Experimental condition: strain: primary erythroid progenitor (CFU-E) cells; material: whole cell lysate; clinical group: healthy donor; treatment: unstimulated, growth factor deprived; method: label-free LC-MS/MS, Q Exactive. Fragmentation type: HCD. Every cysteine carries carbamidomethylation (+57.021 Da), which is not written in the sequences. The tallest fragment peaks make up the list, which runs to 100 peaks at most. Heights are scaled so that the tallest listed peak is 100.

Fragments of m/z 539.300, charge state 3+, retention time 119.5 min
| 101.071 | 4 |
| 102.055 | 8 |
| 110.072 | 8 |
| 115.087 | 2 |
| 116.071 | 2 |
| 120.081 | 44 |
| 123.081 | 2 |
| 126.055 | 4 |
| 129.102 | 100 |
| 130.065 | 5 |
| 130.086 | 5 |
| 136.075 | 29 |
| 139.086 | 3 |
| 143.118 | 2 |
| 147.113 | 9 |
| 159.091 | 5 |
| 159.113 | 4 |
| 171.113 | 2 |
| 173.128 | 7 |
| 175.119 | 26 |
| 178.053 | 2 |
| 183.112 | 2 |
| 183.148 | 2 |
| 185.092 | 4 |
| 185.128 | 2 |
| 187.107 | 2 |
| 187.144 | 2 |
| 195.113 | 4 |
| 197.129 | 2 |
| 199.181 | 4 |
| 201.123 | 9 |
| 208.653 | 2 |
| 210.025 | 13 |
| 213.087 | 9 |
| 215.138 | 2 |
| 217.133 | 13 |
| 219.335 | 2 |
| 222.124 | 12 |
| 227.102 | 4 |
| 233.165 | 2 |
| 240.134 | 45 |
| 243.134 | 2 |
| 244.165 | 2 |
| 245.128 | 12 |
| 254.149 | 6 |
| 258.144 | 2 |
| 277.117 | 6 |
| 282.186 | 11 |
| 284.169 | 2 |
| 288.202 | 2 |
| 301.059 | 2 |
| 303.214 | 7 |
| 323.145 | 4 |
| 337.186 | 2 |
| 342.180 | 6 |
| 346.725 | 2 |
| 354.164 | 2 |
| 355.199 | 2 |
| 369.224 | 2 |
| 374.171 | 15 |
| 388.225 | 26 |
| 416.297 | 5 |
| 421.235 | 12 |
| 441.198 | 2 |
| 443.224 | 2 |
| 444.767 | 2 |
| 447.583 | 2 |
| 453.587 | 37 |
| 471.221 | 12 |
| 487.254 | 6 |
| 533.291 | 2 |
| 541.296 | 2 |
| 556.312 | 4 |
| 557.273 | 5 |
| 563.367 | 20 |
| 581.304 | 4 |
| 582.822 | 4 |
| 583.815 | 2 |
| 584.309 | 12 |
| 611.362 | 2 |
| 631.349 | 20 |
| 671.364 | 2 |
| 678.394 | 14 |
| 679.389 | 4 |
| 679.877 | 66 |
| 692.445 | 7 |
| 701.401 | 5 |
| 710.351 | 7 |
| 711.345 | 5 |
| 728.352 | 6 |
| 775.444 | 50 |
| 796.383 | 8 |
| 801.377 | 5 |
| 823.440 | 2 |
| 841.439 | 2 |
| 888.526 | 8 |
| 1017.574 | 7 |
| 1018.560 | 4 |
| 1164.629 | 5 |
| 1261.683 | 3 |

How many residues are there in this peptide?
It has 13 residues.

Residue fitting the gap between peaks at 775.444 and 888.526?
The residue matching the gap of 113.082 is leucine or isoleucine (L/I), residue mass 113.084.

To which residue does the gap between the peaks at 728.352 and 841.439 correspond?
Between the peaks lies a gap of 113.087, matching leucine or isoleucine (L/I), for which the residue mass is 113.084.

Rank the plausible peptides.
EKPPFELPDFIKR (99%)

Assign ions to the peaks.
679.877 -> y11++ | 775.444 -> y6 | 240.134 -> b2-H2O | 120.081 -> imm F | 453.587 -> y11+++ | 175.119 -> y1 | 388.225 -> y6++ | 631.349 -> y10++ | 563.367 -> y4 | 374.171 -> PFE internal | 678.394 -> y5 | 217.133 -> PF-CO internal | 584.309 -> PPFEL internal | 471.221 -> PPFE internal | 421.235 -> y10+++ | 245.128 -> PF internal | 282.186 -> y4++ | 213.087 -> PD internal | 102.055 -> a1 | 888.526 -> y7 | 710.351 -> b6-H2O | 303.214 -> y2 | 1017.574 -> y8 | 487.254 -> PFEL internal | 277.117 -> FE internal | 728.352 -> b6 | 342.180 -> PPF internal | 1164.629 -> y9 | 416.297 -> y3 | 185.092 -> PD-CO internal | 581.304 -> b5-H2O | 195.113 -> PP internal | 582.822 -> y9++ | 1261.683 -> y10 | 841.439 -> b7 | 243.134 -> EL internal | 444.767 -> y7++ | 215.138 -> EL-CO internal | 533.291 -> precursor-H2O+++ | 823.440 -> b7-H2O | 208.653 -> y3++ | 337.186 -> b3-H2O | 355.199 -> b3 | 258.144 -> b2 | 671.364 -> y11-NH3++